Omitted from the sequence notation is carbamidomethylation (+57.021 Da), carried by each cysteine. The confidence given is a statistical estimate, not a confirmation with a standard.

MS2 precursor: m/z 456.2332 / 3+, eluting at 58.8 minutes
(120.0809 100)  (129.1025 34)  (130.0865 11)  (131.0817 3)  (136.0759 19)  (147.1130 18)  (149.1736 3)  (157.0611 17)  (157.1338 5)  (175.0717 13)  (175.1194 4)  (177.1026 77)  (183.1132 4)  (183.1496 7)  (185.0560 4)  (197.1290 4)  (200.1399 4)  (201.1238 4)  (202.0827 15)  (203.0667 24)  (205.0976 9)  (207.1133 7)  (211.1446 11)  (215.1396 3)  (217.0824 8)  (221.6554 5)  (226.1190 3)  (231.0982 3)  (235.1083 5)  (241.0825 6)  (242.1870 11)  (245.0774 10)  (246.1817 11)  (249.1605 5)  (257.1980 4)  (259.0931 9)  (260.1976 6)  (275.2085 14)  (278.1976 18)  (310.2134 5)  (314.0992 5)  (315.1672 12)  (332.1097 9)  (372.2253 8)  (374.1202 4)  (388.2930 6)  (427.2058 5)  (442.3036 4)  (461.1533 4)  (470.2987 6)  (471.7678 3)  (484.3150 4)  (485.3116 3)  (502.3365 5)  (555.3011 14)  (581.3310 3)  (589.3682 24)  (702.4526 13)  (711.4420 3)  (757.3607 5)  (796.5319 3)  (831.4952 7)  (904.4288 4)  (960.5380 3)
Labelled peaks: [(120.0809, "F immonium"), (129.1025, "y1-H2O"), (130.0865, "y1-NH3"), (147.1130, "y1"), (175.0717, "SD-CO internal"), (177.1026, "a2"), (183.1132, "IS-H2O internal"), (185.0560, "SD-H2O internal"), (201.1238, "IS internal"), (202.0827, "SN internal"), (203.0667, "SD internal"), (205.0976, "b2"), (207.1133, "FS-CO internal"), (217.0824, "DE-CO internal"), (231.0982, "EE-CO internal"), (235.1083, "FS internal"), (241.0825, "EE-H2O internal"), (242.1870, "LK internal"), (245.0774, "DE internal"), (257.1980, "y2-H2O"), (259.0931, "EE internal"), (275.2085, "y2"), (314.0992, "SDE-H2O internal"), (315.1672, "ISN internal"), (332.1097, "SDE internal"), (374.1202, "DEE internal"), (388.2930, "y3"), (461.1533, "SDEE internal"), (471.7678, "y8-H2O(2+)"), (485.3116, "y4-NH3"), (502.3365, "y4"), (589.3682, "y5"), (702.4526, "y6"), (831.4952, "y7"), (960.5380, "y8")]
Candidate: GFSDEEISNLKK [near certain, 99%]
Modifications: none
Theoretical neutral mass: 1365.6776 Da
Mass error: +0.1 ppm
Share of listed intensity explained: 72%
Cleavages seen: 9 of 11
Protein match: Acyl-[acyl-carrier-protein]--UDP-N-acetylglucosamine O-acyltransferase (lpxA, Q8RFU2)
Precursor neutral mass: 1365.678 Da

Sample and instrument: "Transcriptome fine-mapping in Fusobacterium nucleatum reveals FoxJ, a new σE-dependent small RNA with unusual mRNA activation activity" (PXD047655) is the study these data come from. The sample analysed here came from Fusobacterium nucleatum subsp. nucleatum ATCC 23726. The peptides result from digestion with trypsin. How were the spectra acquired? On Orbitrap Fusion, using HCD.